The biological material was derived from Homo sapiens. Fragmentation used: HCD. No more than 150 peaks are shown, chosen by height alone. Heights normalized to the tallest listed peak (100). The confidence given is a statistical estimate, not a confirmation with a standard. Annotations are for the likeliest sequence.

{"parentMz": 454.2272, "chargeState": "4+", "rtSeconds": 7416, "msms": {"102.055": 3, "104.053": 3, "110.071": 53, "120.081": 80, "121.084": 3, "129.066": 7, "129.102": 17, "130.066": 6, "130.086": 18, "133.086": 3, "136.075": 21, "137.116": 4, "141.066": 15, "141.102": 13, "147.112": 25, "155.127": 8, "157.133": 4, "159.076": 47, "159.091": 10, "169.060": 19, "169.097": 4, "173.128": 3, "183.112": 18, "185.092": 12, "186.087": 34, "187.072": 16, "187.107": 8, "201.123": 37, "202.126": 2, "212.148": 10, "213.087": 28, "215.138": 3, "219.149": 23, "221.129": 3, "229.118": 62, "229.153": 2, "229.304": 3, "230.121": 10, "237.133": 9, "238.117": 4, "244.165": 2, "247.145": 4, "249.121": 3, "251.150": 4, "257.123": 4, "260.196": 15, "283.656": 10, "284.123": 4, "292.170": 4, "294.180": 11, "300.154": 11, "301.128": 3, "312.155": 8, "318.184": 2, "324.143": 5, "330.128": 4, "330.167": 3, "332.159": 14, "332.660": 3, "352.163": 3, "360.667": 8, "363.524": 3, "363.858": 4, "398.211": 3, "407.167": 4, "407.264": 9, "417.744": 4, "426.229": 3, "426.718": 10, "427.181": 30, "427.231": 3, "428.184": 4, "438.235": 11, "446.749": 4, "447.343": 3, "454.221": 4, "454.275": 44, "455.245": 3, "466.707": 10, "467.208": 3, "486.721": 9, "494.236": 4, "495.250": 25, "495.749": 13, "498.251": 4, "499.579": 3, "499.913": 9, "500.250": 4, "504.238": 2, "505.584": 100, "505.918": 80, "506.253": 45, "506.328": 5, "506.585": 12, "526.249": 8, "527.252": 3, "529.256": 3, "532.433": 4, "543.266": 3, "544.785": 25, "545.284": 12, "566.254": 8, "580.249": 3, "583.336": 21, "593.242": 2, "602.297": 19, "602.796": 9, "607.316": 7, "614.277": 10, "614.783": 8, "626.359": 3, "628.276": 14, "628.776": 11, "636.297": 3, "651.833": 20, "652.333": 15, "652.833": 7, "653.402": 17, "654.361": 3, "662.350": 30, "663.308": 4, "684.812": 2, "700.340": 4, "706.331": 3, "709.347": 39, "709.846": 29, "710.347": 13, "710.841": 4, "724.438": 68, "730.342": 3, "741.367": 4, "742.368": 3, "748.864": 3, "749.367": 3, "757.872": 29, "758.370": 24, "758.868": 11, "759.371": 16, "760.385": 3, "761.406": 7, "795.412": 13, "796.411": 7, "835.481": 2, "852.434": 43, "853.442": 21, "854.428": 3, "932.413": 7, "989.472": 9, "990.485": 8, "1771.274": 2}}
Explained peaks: 110.071 -> imm(H); 129.102 -> y1-H2O; 130.086 -> y1-NH3; 141.102 -> internal-AP-CO; 147.112 -> y1; 159.076 -> internal-N(deam)A-CO; 159.091 -> imm(W); 169.097 -> internal-AP; 185.092 -> internal-PD-CO; 187.072 -> internal-N(deam)A; 201.123 -> a2; 202.126 -> a2 isotope; 213.087 -> internal-PD; 229.118 -> b2; 230.121 -> b2 isotope; 237.133 -> internal-VH; 251.150 -> internal-HL; 260.196 -> y2; 283.656 -> y4-NH3++; 284.123 -> internal-N(deam)AP; 292.170 -> y4++; 300.154 -> b3; 312.155 -> internal-PDV; 324.143 -> internal-WH; 330.128 -> internal-DVD; 352.163 -> internal-DVH; 363.524 -> y9+++; 398.211 -> y6++; 407.167 -> internal-HGPD; 426.718 -> y7++; 427.181 -> internal-PDVD; 428.184 -> internal-PDVD isotope; 495.250 -> y8++; 495.749 -> y8++ isotope; 505.584 -> y13+++; 505.918 -> y13+++ isotope; 506.253 -> y13+++ 2nd isotope; 506.585 -> y13+++ 3rd isotope; 526.249 -> internal-PDVDV; 527.252 -> internal-PDVDV isotope; 544.785 -> y9++; 545.284 -> y9++ isotope; 583.336 -> y4; 602.297 -> y10++; 602.796 -> y10++ isotope; 651.833 -> y11++; 652.333 -> y11++ isotope; 652.833 -> y11++ 2nd isotope; 663.308 -> internal-PDVDVH; 700.340 -> y12-H2O++; 709.347 -> y12++; 709.846 -> y12++ isotope; 710.347 -> y12++ 2nd isotope; 748.864 -> y13-H2O++; 749.367 -> y13-H2O++ isotope; 757.872 -> y13++; 758.370 -> y13++ isotope; 758.868 -> y13++ 2nd isotope; 759.371 -> y13++ 3rd isotope; 795.412 -> y6; 796.411 -> y6 isotope; 852.434 -> y7; 853.442 -> y7 isotope
Best match: IN(deam)APDVDVHGPDWHLK
P(correct): 0.99
Formula: C82H120N22O25; Calculated mass: 1812.8795 Da; Explained intensity: 61%; Protein: Neuroblast differentiation-associated protein AHNAK (AHNAK, Q09666); Measured neutral mass: 1812.880 Da; Order not shown by the fragments: I1-N2, P11-D12, W13-H14